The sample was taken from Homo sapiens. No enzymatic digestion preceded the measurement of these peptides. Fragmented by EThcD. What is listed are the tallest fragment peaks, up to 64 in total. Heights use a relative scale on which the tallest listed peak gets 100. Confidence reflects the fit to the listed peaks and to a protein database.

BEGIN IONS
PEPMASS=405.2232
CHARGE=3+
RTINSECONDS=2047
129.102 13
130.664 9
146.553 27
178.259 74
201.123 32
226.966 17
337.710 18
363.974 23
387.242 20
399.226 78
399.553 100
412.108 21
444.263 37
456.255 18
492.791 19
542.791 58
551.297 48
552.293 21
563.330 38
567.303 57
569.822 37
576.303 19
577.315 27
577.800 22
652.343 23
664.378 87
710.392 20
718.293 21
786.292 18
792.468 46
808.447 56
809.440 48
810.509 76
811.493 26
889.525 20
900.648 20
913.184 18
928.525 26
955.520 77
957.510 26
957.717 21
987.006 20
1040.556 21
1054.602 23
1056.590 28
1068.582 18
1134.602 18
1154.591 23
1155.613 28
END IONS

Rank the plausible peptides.
- EIFRTKYEK: very strong, 99%

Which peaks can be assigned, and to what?
399.553: parent-NH3³⁺; 664.378: c5; 399.226: parent-H2O³⁺; 955.520: c7; 542.791: c8²⁺; 567.303: y4; 808.447: z6; 551.297: z4; 792.468: c6; 563.330: c4; 652.343: z5; 1068.582: z8; 129.102: y1-H2O

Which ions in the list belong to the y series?
y4.